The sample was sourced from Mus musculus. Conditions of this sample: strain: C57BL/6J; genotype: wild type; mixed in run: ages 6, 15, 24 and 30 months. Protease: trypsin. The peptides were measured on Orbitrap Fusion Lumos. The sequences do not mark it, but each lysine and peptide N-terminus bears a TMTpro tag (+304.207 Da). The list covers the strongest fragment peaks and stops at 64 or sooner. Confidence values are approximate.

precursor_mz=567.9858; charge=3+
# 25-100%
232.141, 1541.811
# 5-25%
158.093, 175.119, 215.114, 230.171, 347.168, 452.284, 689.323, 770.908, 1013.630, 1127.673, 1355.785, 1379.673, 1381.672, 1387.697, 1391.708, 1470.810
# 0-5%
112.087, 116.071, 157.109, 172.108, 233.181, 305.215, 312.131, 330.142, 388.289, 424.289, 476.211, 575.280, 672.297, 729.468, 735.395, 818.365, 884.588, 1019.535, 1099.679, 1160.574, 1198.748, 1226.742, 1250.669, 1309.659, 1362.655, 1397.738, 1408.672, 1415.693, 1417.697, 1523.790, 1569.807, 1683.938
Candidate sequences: {"FKENVEDGR": "99%"}
Modified residues: only the fixed ones
Calculated mass: 1700.9343 Da
Matched intensity: 62%
Protein: Dimethylaniline monooxygenase [N-oxide-forming] 2 (Fmo2, Q8K2I3)
Observed mass: 1700.936 Da
Residues the ladder does not order: none
Fragment matches: y1 = 175.12, y2 = 232.14, y3 = 347.17, y4 = 476.21, y5 = 575.28, y6 = 689.32, y7 = 818.37, y8 = 1250.67, b1 = 452.28, b2 = 884.59, b3 = 1013.63, b4 = 1127.67, b5 = 1226.74, b6 = 1355.79, b7 = 1470.81, y1-H2O = 157.11, y1-NH3 = 158.09, y2-NH3 = 215.11, y3-NH3 = 330.14, y6-NH3 = 672.30, a1 = 424.29, a4 = 1099.68, a5 = 1198.75, Imm-R-NH3 = 112.09, tag ion = 305.22